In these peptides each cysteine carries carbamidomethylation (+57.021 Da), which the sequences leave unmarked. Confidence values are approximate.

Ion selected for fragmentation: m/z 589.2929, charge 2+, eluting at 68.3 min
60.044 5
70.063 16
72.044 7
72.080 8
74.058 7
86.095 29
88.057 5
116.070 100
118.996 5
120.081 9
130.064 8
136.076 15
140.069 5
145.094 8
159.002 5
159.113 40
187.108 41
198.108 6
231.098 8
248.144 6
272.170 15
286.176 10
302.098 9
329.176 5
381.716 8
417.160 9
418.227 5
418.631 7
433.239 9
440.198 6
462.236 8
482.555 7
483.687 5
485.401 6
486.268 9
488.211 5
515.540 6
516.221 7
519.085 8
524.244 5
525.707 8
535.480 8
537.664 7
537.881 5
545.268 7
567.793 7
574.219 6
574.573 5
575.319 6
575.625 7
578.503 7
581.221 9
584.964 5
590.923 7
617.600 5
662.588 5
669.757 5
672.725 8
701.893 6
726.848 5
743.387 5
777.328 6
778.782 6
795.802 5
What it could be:
- SVVFTNLADDP - 0.99
Mods: none
Mass error: +4.2 ppm
Intensity explained: 47%
Backbone bonds with an ion: 6 of 10
From protein: A-type ATP synthase subunit B (atpB, I3R1D2)
Organism: Haloferax mediterranei
Specificity: one end was not made by the enzyme
Interpreted peaks: [(60.044, "a1"), (70.063, "immonium P"), (72.080, "immonium V"), (86.095, "immonium L/I"), (116.070, "y1"), (120.081, "immonium F"), (159.113, "a2"), (187.108, "b2"), (231.098, "y2"), (286.176, "b3"), (302.098, "internal ADD"), (417.160, "y4"), (433.239, "b4"), (462.236, "internal VFTN")]

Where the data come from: Species of origin: Haloferax mediterranei ATCC 33500. Sample details: strain: R-4 (ATCC 33500); material: membrane fraction (detergent micelles); genotype: wild type; treatment: anaerobic with 50 mM nitrate (denitrifying); time: 6 days anaerobic incubation; medium: 20% salt water with 0.5% yeast extract; extract: Triton X-100 solubilised membrane proteins; method: reversed-phase peptide LC, positive ESI QTOF, Auto MS/MS. The digesting enzyme was trypsin. Fragmentation method: CID.